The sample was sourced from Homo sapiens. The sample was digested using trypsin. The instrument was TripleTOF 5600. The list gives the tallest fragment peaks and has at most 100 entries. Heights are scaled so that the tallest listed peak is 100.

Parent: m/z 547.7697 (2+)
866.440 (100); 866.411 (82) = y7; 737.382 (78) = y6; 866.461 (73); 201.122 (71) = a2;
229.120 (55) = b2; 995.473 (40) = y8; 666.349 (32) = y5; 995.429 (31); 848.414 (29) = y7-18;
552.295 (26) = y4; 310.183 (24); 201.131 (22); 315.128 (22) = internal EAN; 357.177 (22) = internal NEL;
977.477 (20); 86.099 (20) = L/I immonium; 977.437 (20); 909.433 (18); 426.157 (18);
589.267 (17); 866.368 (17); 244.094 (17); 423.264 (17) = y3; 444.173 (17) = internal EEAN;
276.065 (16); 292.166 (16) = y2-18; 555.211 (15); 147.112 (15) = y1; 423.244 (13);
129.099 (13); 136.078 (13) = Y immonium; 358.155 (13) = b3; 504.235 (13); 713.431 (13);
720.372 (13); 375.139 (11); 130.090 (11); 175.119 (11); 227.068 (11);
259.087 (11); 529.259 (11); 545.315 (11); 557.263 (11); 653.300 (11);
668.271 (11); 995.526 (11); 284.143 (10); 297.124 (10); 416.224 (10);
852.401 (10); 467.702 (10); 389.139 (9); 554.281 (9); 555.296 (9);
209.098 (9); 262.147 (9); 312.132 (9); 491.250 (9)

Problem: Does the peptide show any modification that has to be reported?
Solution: The answer is no.

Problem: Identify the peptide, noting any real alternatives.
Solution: VEEANELYK (99%)

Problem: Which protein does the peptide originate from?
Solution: Rho GTPase-activating protein 29 (ARHGAP29, Q52LW3), residues 382 to 390.

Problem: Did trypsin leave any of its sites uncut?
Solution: Missed cleavages: none.